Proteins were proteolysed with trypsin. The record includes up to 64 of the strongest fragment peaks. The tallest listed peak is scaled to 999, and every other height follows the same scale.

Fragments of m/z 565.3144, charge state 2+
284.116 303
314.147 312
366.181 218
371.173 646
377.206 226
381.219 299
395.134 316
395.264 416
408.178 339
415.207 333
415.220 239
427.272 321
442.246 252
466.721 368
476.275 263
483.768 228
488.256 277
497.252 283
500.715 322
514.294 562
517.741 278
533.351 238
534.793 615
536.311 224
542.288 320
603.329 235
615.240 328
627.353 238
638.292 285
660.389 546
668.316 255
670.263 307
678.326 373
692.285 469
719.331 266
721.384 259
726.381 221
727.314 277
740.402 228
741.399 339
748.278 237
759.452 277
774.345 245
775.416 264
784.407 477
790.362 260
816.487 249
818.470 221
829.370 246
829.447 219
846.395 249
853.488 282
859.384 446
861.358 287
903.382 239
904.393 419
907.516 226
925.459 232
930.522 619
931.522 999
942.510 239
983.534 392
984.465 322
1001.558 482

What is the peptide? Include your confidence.
(cam)-AANGVVLATEK [very likely]

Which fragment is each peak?
- 377.206: y3
- 660.389: y6
- 759.452: y7
- 816.487: y8
- 930.522: y9
- 1001.558: y10
- 314.147: b3
- 371.173: b4
- 983.534: b10

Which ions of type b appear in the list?
b3, b4 and b10.

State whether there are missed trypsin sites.
No, none.

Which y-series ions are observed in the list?
y3, y6, y7, y8, y9 and y10.

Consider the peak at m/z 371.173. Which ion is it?
At m/z 371.173: b4, corresponding to the first 4 residues (AANG), charge 1+.